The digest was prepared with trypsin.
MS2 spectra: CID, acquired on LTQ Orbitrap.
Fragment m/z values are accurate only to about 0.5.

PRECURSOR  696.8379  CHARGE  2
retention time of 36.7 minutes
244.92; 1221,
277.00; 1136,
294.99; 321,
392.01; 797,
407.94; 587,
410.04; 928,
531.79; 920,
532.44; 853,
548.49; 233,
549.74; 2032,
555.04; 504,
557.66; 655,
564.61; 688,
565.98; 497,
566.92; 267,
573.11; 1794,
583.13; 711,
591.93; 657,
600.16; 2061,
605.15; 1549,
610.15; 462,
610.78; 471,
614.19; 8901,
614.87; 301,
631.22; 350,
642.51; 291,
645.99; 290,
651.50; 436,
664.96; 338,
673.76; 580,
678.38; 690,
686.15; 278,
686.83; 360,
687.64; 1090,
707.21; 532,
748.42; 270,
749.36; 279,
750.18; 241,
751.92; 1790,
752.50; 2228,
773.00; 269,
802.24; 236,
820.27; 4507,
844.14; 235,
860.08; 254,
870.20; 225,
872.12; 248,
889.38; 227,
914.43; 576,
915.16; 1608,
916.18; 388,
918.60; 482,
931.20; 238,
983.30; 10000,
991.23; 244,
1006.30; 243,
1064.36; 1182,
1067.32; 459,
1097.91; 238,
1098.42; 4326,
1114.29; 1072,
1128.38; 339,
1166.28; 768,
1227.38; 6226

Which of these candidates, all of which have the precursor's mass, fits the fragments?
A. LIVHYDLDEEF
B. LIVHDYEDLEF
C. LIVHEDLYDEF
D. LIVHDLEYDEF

It's C: LIVHEDLYDEF. How many b and y ions match? 7 for A, 9 for B, 14 for C and 11 for D.

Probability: 0.99
Ion assignments:
- y2, 294.99
- y3, 410.04
- y4, 573.11
- y5, 686.15
- y8, 1067.32
- y9, 1166.28
- b6, 707.21
- b7, 820.27
- b8, 983.30
- b9, 1098.42
- b9++, 549.74
- b10, 1227.38
- b10++, 614.19
- y2-H2O, 277.00
- y3-H2O, 392.01
- y4-H2O, 555.04
- b7-H2O, 802.24
- b10-H2O++, 605.15
- precursor-H2O++, 687.64